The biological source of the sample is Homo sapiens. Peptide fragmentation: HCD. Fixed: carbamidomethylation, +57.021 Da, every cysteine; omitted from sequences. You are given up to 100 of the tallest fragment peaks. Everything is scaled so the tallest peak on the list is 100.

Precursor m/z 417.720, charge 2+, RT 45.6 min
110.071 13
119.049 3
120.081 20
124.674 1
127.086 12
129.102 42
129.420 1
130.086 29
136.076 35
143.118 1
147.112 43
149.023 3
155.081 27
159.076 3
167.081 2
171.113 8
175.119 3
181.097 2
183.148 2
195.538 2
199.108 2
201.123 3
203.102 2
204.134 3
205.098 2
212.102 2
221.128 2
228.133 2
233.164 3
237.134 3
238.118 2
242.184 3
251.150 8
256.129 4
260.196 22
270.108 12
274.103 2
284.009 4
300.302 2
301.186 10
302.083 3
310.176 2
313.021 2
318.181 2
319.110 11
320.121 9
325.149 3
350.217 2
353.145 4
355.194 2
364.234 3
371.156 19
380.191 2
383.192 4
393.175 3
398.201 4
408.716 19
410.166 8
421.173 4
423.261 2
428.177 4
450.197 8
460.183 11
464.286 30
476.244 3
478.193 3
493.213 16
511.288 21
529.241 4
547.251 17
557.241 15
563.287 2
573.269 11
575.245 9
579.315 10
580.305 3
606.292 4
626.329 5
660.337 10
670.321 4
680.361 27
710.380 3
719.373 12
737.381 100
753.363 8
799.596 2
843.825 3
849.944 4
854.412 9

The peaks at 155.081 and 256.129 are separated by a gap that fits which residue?
The residue mass of threonine (T) is 101.048, which matches the gap of 101.048.

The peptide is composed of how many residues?
8 amino acid residues.

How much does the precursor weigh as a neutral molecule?
833.425 Da = 2 × (m/z − 1.00728).

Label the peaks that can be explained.
120.081 [F immonium] | 127.086 [a2] | 129.102 [y1-H2O] | 130.086 [y1-NH3] | 147.112 [y1] | 155.081 [b2] | 159.076 [int GT] | 205.098 [int GF] | 228.133 [a3] | 238.118 [b3-H2O] | 242.184 [y2-H2O] | 256.129 [b3] | 260.196 [y2] | 274.103 [int GTD] | 318.181 [int GFL] | 320.121 [int DGF] | 353.145 [b4-H2O] | 371.156 [b4] | 408.716 [precursor-H2O++] | 410.166 [b5-H2O] | 421.173 [int TDGF] | 428.177 [b5] | 464.286 [y4] | 547.251 [a6] | 575.245 [b6] | 579.315 [y5] | 670.321 [b7-H2O] | 680.361 [y6] | 719.373 [y7-H2O] | 737.381 [y7]

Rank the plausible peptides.
PGTDGFLK (prob. 99%)

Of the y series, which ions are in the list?
y1, y2, y4, y5, y6 and y7.

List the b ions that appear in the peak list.
b2, b3, b4, b5 and b6.

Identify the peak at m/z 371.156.
m/z 371.156 corresponds to b4, i.e. the first 4 residues (PGTD), charge 1+.

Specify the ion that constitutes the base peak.
The peak at m/z 737.381 comes from y7, that is, the last 7 residues (GTDGFLK), charge 1+.